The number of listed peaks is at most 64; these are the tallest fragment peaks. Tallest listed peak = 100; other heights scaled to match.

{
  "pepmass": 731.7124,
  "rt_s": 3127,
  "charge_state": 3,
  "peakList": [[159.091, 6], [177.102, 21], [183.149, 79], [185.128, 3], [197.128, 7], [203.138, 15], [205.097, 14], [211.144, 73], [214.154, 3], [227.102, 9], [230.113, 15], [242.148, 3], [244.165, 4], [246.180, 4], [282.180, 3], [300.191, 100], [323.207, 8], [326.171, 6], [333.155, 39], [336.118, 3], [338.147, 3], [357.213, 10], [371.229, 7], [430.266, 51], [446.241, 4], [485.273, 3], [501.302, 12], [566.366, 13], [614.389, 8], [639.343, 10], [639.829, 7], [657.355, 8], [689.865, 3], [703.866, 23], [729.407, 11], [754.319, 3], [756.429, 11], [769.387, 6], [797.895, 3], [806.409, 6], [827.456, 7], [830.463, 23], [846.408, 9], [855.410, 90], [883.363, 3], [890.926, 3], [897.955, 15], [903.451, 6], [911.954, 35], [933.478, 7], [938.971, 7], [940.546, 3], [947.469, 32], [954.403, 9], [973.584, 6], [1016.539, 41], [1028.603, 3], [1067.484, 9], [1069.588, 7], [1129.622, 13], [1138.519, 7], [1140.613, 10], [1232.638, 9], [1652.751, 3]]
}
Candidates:
#1 KLDGATAVALEAHEMGDLAPLA [0.99]
Modifications: none; Calculated monoisotopic mass: 2192.1147 Da; Precursor error: +0.3 ppm; Share of listed intensity explained: 58%; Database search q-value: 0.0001; Species: Toxoplasma gondii; Observed mass: 2192.115 Da
Interpreted peaks: y3 300.191; b17(2+) 855.410; internal-PL-CO 183.149; internal-PL 211.144; b18(2+) 911.954; b19(2+) 947.469; b14(2+) 703.866; y2 203.138; internal-GAT 230.113; b8 756.429; b3 357.213; b13(2+) 639.343; b12 1140.613; b17-H2O(2+) 846.408; b7 657.355; b11 1069.588; b9 827.456; y4 371.229; b15(2+) 769.387; internal-AVA 242.148; b5 485.273; internal-EAH 338.147; y3-H2O 282.180; b16(2+) 797.895; b10 940.546; y2-H2O 185.128

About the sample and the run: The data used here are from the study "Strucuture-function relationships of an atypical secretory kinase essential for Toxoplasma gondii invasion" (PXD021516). The biological material was derived from Toxoplasma gondii GT1. RON4 immunoprecipitate run into SDS-PAGE gel, in-gel trypsin digestion, nanoLC (Easy nLC 1000, C18) on Q Exactive Plus Orbitrap. Protein digestion was performed with trypsin. The instrument was Q Exactive Plus.